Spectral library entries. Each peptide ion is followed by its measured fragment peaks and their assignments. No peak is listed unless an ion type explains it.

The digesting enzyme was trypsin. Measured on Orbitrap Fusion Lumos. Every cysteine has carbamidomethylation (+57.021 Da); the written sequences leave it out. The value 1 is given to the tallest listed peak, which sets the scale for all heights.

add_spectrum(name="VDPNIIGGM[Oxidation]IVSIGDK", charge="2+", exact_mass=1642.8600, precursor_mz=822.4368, mass_to_charge=[147.113,228.135,262.085,312.155,319.162,325.187,327.129,341.218,375.168,426.199,432.243,440.212,511.288,519.276,539.281,618.340,871.488,928.507,935.494,992.506,1041.595,1105.588], ab=[0.24,0.13,0.15,0.22,0.35,0.84,0.32,0.16,0.21,0.16,0.18,0.17,0.12,0.78,0.23,0.32,0.20,1.00,0.11,0.76,0.78,0.61], annotation=["y1","internal IGG","internal GGM[Oxidation]","b3","y3","internal PNI","internal DPN","internal NII","internal IGGM[Oxidation]","b4","y4","internal DPNI","a5","y5","b5","y6","y9-CH4SO","y10-CH4SO","y9","y10","y11-CH4SO","y11"])
Posterior probability: 98%

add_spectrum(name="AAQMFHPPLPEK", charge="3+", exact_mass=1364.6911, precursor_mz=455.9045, mass_to_charge=[129.101,130.085,143.081,147.112,183.148,199.107,211.143,227.102,257.138,260.106,271.139,276.154,285.134,308.196,355.197,373.207,416.174,486.291,534.292,583.343,662.386,680.396,799.443,817.451,964.522,1095.556,1206.600], ab=[0.11,0.07,0.13,0.13,0.04,0.04,0.03,0.12,0.05,0.04,0.03,0.05,0.09,0.11,0.03,0.37,0.07,0.03,0.11,0.12,0.08,1.00,0.04,0.13,0.05,0.06,0.10], annotation=["y1-H2O","y1-NH3","b2","y1","internal PL-CO","internal PE-CO","internal PL","internal PE","internal FH-CO","internal QM","b3","y2","internal FH","internal PPL","y3-H2O","y3","internal MFH","y4","internal PPLPE","y5","y6-H2O","y6","y7-H2O","y7","y8","y9","y10-NH3"])
Posterior probability: 99%

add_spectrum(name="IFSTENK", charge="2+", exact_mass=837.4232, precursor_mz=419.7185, mass_to_charge=[102.055,120.081,129.102,130.086,147.113,233.165,244.130,261.156,348.189,372.188,390.198,491.244,578.278,707.336,725.343], ab=[0.08,0.53,1.00,0.16,0.30,0.30,0.08,0.35,0.06,0.12,0.07,0.12,0.41,0.06,0.27], annotation=["immonium E","immonium F","y1-H2O","y1-NH3","y1","a2","y2-NH3","b2","b3","y3-H2O","y3","y4","b5","y6-H2O","y6"])
Posterior probability: 99%

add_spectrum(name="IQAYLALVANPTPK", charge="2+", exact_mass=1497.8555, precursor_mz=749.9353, mass_to_charge=[129.102,136.076,185.128,199.107,207.113,212.103,225.123,226.155,235.108,242.150,244.166,249.160,277.155,284.197,285.156,296.161,298.213,313.187,348.192,355.197,355.235,363.167,398.241,419.229,424.256,442.267,448.255,459.224,461.277,476.250,539.283,556.310,627.346,660.371,726.414,839.498,892.523,910.536,1023.621,1186.683,1257.719,1367.765,1368.750], ab=[0.08,0.14,0.06,0.06,0.06,0.07,0.23,0.08,0.14,0.94,0.50,0.07,0.09,0.07,0.05,0.05,0.07,0.77,0.32,0.09,0.05,0.26,0.08,0.22,0.37,0.44,0.11,0.11,0.08,0.16,0.11,0.36,0.46,0.09,0.45,0.55,0.05,1.00,0.70,0.42,0.85,0.06,0.06], annotation=["y1-H2O","immonium Y","internal LA","internal PT","internal AY-CO","internal NP","b2-NH3","y2-H2O","internal AY","b2","y2","internal YL-CO","internal YL","internal ALV","internal VAN","b3-NH3","internal LAL","b3","internal AYL","y7-NH3²⁺","internal ALVA","internal QAY","internal LVAN","internal AYLA","y4-H2O","y4","a4","b4-NH3","internal YLAL","b4","y5-NH3","y5","y6","b6","y7","y8","y9-H2O","y9","y10","y11","y12","y13-H2O","y13-NH3"])
Posterior probability: 99%